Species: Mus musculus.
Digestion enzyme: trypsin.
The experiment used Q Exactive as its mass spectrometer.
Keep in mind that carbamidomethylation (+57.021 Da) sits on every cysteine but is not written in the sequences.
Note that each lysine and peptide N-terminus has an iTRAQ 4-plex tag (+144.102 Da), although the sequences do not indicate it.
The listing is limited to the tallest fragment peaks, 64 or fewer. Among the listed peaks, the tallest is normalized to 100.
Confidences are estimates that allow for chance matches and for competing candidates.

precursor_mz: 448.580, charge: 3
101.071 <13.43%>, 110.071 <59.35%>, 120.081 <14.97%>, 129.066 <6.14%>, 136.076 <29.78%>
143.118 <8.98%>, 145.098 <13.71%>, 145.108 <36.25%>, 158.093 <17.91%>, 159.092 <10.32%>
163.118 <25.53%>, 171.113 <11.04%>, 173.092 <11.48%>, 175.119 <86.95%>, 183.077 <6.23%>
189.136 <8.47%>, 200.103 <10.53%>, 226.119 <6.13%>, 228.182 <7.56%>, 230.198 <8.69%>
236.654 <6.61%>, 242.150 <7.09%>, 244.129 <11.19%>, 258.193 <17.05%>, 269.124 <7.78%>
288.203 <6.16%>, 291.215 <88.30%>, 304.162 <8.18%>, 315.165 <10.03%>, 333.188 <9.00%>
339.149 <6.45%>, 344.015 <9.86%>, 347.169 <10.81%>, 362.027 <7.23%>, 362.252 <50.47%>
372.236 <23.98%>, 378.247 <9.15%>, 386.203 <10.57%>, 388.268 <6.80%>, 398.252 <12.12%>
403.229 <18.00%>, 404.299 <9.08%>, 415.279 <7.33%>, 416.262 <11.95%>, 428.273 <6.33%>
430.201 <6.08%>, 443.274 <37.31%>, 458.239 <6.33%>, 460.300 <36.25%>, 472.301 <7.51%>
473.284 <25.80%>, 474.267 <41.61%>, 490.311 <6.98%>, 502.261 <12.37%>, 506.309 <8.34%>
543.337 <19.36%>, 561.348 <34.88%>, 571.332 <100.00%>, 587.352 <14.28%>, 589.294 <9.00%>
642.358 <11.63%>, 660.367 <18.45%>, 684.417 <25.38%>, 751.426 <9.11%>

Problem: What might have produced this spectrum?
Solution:
  LGTPELSPTER 0.99

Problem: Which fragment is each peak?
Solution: 145.108 = tag ion; 158.093 = y1-NH3; 175.119 = y1; 230.198 = a1; 258.193 = b1; 304.162 = y2; 388.268 = a3; 398.252 = b3-H2O; 416.262 = b3; 502.261 = y4; 589.294 = y5; 642.358 = b5

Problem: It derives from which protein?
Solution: Acetyl-CoA carboxylase 1 (Acaca, Q5SWU9), residues 2150 to 2160.

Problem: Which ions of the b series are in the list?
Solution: b1, b3 and b5.